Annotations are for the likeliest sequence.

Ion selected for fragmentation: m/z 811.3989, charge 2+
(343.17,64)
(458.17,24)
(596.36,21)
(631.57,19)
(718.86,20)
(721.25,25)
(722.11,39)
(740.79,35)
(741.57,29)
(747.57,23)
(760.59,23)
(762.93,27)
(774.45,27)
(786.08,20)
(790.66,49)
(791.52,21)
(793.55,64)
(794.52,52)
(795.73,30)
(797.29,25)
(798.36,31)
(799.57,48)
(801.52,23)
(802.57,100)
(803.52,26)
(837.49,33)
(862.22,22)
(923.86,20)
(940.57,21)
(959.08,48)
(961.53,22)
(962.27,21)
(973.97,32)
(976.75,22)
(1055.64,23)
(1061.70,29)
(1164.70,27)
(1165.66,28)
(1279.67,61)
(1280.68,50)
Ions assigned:
ion	m/z
y3	343.17
y4	458.17
y9	1055.64
y13^2+	718.86
y14^2+	747.57
b11	1164.70
b12	1279.67
a7	596.36
p-18^2+	802.57
b12 13C	1280.68
Possible identities: {"KGPQGVGYYVDDPAR": 0.90}
Chemical formula: C72H108N20O23
Bonds covered: 5 of 14
Protein: Polyglutamine-binding protein 1 (CHLRE_12g527600v5, A0A2K3D4K7)
Protein positions: 408-422
Precursor neutral mass: 1620.783 Da
Order not shown by the fragments: P3-V6, G7-D11, P13-R15

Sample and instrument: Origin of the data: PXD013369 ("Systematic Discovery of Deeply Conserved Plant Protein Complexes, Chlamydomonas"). Origin (species): Chlamydomonas reinhardtii. The protease used was trypsin. Low-resolution MS/MS; allow 0.5 m/z on fragment masses.